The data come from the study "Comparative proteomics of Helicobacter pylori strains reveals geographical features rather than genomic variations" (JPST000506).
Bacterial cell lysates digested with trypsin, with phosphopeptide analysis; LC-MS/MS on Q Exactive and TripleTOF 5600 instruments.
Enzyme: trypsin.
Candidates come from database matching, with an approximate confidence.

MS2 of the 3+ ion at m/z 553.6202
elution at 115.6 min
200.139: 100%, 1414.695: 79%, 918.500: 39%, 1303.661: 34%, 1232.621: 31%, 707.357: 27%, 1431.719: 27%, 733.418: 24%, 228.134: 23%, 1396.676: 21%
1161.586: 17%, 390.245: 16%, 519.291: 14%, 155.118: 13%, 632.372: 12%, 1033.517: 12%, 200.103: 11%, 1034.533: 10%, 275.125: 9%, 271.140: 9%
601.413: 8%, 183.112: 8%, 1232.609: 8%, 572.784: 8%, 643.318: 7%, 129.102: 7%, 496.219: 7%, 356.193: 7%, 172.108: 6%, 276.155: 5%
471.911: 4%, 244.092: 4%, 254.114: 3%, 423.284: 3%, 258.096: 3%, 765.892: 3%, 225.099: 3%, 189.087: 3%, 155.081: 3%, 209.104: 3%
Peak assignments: 390.245: y3 | 519.291: y4 | 632.372: y5 | 733.418: y6 | 918.500: y8 | 1161.586: y10 | 1232.621: y11 | 1303.661: y12 | 1431.719: y13 | 765.892: y14²⁺ | 228.134: b2 | 356.193: b3 | 129.102: y1-H2O | 572.784: y10-NH3²⁺ | 1414.695: y13-NH3 | 707.357: y13-H2O²⁺ | 200.139: a2 | 172.108: QA-CO internal | 200.103: QA internal | 244.092: QD internal | 271.140: QAA internal
Best hit: [Carbamidomethyl]-AVQAAQDGQTLESRK (0.80); alternatively another sequence or form (0.20)
Neutral mass: 1657.839 Da